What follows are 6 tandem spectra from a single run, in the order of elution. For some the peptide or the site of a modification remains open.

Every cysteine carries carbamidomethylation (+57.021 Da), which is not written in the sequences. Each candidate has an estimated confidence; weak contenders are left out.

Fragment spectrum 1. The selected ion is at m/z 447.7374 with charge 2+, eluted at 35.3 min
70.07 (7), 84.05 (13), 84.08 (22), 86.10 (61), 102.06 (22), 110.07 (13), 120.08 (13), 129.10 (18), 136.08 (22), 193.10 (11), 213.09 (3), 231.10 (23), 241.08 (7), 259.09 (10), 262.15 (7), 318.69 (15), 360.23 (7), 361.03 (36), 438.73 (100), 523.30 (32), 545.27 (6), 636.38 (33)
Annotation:
* 84.05 = imm. E-H2O
* 84.08 = imm. K-NH3
* 86.10 = imm. L/I
* 102.06 = a(1)+
* 129.10 = y(1)-H2O+
* 136.08 = imm. Y
* 231.10 = a(2)+
* 241.08 = b(2)-H2O+
* 259.09 = b(2)+
* 262.15 = y(4)++
* 318.69 = y(5)++
* 360.23 = y(3)+
* 438.73 = precursor-H2O++
* 523.30 = y(4)+
* 636.38 = y(5)+
Possible peptides:
1) EELYRGK (90%)
Molecular formula: C39H63N11O13 | Calculated mass: 893.4607 Da | Protein: Phosphoribosylaminoimidazole-succinocarboxamide synthase (purC, Q88NG9)

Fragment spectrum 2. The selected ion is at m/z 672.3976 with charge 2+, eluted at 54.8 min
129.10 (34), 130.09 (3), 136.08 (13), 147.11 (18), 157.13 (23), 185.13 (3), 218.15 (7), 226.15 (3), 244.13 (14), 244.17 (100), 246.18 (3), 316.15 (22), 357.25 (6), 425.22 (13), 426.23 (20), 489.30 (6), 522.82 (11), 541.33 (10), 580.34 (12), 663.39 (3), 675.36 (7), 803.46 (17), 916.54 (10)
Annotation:
* 129.10 = y(1)-H2O+
* 130.09 = y(1)-NH3+
* 147.11 = y(1)+
* 157.13 = a(2)+
* 185.13 = b(2)+
* 218.15 = y(2)+
* 489.30 = y(5)+
* 522.82 = y(10)++
* 541.33 = b(5)+
* 580.34 = y(11)++
* 663.39 = precursor-H2O++
* 675.36 = y(7)+
* 803.46 = y(8)+
* 916.54 = y(9)+
Possible peptides:
1) AIDKLKADGTLAK (50%)
2) ALDKLKADGTLAK (50%)
I/L variants: identical fragment masses.

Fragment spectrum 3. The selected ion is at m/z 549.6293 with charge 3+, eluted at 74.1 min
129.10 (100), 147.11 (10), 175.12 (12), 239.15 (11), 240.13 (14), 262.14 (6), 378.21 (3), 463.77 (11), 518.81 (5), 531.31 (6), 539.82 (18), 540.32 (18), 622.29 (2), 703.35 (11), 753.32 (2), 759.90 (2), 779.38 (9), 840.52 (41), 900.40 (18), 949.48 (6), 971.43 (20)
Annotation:
* 129.10 = y(1)-H2O+
* 147.11 = y(1)+
* 262.14 = y(2)+
* 378.21 = b(7)++
* 703.35 = y(13)++
* 759.90 = y(14)++
* 779.38 = y(7)+
* 949.48 = y(9)+
Possible peptides:
1) KIYVGHGITTSVEDK (90%)
Molecular formula: C73H119N19O24 | Calculated mass: 1645.8675 Da | Protein: Spermidine/putrescine import ATP-binding protein PotA (spuF, Q88CK1)

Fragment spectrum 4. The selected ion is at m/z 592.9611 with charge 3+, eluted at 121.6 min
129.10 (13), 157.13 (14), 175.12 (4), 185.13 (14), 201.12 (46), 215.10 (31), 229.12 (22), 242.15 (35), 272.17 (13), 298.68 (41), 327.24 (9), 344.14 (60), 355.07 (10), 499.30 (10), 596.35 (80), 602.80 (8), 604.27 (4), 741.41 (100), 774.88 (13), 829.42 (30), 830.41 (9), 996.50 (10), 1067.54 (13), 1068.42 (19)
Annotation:
* 175.12 = y(1)+
* 201.12 = a(2)+
* 229.12 = b(2)+
* 272.17 = y(2)+
* 298.68 = y(5)++
* 344.14 = int(DDL)
* 499.30 = y(4)+
* 596.35 = y(5)+
* 602.80 = y(11)++
* 774.88 = y(14)++
* 996.50 = y(9)+
* 1067.54 = y(10)+
Possible peptides:
1) VENVMHAGDDLPQVPR (99%)
Molecular formula: C75H121N23O25S | Calculated mass: 1775.8625 Da | Protein: Arabinose 5-phosphate isomerase (kdsD, Q88P95)

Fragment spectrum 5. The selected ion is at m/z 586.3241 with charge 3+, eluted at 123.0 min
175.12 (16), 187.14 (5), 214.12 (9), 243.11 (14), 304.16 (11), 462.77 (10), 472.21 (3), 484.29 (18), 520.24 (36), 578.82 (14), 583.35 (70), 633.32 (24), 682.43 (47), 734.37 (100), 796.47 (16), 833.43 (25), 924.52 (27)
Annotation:
* 175.12 = y(1)+
* 214.12 = int(VN)
* 243.11 = int(NQ)
* 304.16 = y(2)+
* 462.77 = b(8)++
* 484.29 = b(4)+
* 520.24 = y(4)+
* 583.35 = b(5)+
* 633.32 = y(5)+
* 682.43 = b(6)+
* 734.37 = y(6)+
* 796.47 = b(7)+
* 833.43 = y(7)+
* 924.52 = b(8)+
Possible peptides:
1) RLDVVVNQVTISEER (99%)
Molecular formula: C74H129N23O26 | Calculated mass: 1755.9479 Da | Protein: Periplasmic cystine-binding protein (fliY, Q88RA6)

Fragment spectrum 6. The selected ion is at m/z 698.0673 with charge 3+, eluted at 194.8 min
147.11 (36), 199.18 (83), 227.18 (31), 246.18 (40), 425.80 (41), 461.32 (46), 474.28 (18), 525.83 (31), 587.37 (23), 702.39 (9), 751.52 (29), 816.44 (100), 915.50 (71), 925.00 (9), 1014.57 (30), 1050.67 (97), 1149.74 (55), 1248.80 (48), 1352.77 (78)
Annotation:
* 199.18 = a(2)+
* 227.18 = b(2)+
* 474.28 = y(3)+
* 587.37 = y(4)+
* 702.39 = y(5)+
* 816.44 = y(6)+
* 915.50 = y(7)+
* 925.00 = y(17)-NH3++
* 1014.57 = y(8)+
* 1352.77 = y(12)+
Possible peptides:
1) LLQAGEKPAGIVVNDLLWR (90%)
Molecular formula: C96H158N26O26 | Calculated mass: 2091.1841 Da | Protein: IrrE N-terminal-like domain-containing protein (PP_5400, Q88BY7)

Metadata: Species sampled: Pseudomonas putida KT2440. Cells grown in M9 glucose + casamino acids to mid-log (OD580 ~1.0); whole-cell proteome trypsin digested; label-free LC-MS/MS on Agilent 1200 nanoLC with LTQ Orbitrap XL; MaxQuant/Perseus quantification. The protein sample was treated with trypsin for digestion. The mass spectrometer used for acquisition was LTQ Orbitrap XL.